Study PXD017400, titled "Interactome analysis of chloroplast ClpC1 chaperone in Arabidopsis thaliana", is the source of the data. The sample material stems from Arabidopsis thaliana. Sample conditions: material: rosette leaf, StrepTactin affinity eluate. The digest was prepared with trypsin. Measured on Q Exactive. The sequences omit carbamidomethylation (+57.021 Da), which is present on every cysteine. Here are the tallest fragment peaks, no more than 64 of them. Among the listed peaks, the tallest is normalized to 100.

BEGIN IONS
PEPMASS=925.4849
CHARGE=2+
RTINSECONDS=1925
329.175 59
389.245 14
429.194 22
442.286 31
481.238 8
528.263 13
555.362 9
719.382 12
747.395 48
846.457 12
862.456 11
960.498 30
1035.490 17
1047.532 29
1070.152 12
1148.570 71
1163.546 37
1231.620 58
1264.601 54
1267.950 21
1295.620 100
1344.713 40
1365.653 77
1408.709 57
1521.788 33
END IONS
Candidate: NTLLIM(ox)TSNVGS(fo)SVIEK
Confidence: uncertain
Other contenders: NTLLIM(ox)TSNVGSS(fo)VIEK [uncertain]
The doubt is over which residue is modified.
Annotation (best match): 389.245 y3+ | 747.395 y7+ | 846.457 y8+ | 960.498 y9+ | 1047.532 y10+ | 1148.570 y11+ | 1231.620 y12-CH4SO+ | 1295.620 y12+ | 1344.713 y13-CH4SO+ | 1408.709 y13+ | 1521.788 y14+